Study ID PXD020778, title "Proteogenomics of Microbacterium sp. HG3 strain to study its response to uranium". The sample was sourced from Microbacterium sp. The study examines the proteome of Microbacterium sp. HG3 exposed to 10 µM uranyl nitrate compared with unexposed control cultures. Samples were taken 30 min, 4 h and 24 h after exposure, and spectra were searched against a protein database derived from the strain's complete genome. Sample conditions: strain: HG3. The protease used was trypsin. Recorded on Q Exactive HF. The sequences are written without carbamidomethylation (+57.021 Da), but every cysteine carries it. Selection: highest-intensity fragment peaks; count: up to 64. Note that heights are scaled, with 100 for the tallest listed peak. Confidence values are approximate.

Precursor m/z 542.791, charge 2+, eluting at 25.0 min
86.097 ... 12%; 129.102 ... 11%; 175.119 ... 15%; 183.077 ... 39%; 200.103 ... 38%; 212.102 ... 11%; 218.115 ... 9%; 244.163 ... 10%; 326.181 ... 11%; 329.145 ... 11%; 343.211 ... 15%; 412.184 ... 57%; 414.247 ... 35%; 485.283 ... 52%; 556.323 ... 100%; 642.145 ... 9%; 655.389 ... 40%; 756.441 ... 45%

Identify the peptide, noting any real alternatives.
(ac)-SAQTVAAAPAR
Est. probability: 99%
Lower-ranked matches: none

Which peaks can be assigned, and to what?
175.12 y1 | 183.08 b2-H2O | 200.10 internal AQ | 326.18 y3-NH3 | 329.15 b3 | 343.21 y3 | 412.18 b4-H2O | 414.25 y4 | 485.28 y5 | 556.32 y6 | 655.39 y7 | 756.44 y8

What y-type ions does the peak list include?
y1, y3, y4, y5, y6, y7 and y8.

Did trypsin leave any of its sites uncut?
Missed cleavages: none.